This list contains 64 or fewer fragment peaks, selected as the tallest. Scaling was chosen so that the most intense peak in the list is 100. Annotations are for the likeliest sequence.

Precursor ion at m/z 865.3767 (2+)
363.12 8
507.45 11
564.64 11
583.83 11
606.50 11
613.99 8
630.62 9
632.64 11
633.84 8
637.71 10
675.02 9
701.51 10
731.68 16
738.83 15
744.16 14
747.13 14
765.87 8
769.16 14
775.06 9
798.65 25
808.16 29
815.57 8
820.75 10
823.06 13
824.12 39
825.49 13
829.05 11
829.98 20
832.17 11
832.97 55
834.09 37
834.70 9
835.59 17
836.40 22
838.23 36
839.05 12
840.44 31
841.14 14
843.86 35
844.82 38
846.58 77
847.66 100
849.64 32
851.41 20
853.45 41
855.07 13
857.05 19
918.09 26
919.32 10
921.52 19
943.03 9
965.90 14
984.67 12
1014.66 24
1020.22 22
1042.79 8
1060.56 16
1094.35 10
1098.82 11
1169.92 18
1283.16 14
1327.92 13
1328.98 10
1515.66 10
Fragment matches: y5 (507.45), y8 (840.44)
Leading candidate: SPAFSAANGSM(+15.99)EGSSSAR
P(correct): 90%
Formula: C68H108N22O29S
Calculated mass: 1728.7373 Da
Intensity explained: 3%
Cleavages seen: 2 of 17
Protein: t-SNARE coiled-coil homology domain-containing protein (SELMODRAFT_131549, D8T3Y6)
Protein positions: 28-45
Protein's organism: Selaginella moellendorffii
Precursor neutral mass: 1728.739 Da
Residues whose order the peaks leave open: S1-S10, M11-G13, S14-R18

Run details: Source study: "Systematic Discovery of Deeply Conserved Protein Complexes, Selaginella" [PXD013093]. Derived from Selaginella moellendorffii. Sample details: run type: fraction series; material: green tissue; extract: native protein extract, size exclusion chromatography; fraction: SEC fraction 03. The sample was digested using trypsin. The spectra were recorded on Orbitrap Fusion Lumos. Low-resolution MS/MS; allow 0.5 m/z on fragment masses.